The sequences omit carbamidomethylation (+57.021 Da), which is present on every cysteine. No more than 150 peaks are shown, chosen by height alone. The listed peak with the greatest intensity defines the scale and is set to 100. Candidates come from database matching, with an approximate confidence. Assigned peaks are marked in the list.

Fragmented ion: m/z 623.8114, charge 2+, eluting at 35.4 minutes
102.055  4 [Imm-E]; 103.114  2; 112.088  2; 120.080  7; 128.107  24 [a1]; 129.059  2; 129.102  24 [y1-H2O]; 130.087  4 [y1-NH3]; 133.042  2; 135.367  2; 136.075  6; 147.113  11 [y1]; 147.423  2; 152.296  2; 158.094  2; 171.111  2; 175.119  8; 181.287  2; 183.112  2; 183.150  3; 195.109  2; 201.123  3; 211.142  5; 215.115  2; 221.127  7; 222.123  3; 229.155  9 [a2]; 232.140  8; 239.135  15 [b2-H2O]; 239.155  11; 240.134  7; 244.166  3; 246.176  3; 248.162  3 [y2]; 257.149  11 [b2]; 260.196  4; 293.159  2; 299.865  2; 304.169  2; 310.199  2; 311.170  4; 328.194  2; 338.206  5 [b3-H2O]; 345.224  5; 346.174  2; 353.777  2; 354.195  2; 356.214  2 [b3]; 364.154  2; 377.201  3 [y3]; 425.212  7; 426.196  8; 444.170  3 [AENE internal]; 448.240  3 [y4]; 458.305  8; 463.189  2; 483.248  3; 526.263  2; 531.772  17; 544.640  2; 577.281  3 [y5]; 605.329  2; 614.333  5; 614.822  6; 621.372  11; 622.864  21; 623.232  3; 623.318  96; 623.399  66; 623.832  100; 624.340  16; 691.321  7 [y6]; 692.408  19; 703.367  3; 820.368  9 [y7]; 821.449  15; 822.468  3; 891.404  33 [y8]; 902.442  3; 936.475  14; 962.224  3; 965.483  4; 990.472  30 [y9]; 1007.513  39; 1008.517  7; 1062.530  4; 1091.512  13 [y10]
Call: (+42.01)-LTVAENEAETK
Confidence: near certain
Mods: acetylation on the N-terminus
Formula: C52H87N13O22
Intensity explained: 26%
Source protein: Bifunctional glutamate/proline--tRNA ligase (EPRS1, P07814)
Protein positions: 1390-1400
Species: Homo sapiens

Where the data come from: The sample was prepared from Homo sapiens. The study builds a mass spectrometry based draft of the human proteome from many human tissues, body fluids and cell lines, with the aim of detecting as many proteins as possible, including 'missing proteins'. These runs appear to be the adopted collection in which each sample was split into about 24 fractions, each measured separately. The protein sample was treated with trypsin for digestion. Frag. method: HCD.